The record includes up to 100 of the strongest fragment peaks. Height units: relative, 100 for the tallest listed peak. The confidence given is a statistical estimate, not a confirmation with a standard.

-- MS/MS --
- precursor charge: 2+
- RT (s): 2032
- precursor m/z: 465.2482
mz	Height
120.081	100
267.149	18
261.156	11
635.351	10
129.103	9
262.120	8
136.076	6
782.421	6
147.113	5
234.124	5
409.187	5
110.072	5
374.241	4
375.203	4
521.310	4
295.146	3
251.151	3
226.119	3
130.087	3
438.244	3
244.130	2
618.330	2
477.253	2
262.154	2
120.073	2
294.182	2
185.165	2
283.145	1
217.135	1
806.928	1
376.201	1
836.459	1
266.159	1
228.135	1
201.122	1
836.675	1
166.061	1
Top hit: FFNFLNK (likely) or FFNFINK (long shot)
Mass alone cannot separate the I and L versions.
Annotation for the leading candidate: 120.081 (Imm-F) | 129.103 (y1-H2O) | 130.087 (y1-NH3) | 147.113 (y1) | 228.135 (internal LN) | 234.124 (internal FN-CO) | 244.130 (y2-NH3) | 261.156 (y2) | 262.120 (internal FN) | 267.149 (a2) | 295.146 (b2) | 374.241 (y3) | 375.203 (internal NFL) | 409.187 (b3) | 521.310 (y4) | 618.330 (y5-NH3) | 635.351 (y5) | 782.421 (y6)

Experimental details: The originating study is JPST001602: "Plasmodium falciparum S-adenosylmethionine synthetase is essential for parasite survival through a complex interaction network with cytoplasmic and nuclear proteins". Sample conditions: organism: Plasmodium falciparum; strain: NF54; extract: streptavidin pull-down of biotinylated proteins; method: nanoLC-MS/MS Orbitrap Exploris 480 DDA positive mode. Protein digestion was performed with trypsin. Note that fragmentation was by HCD.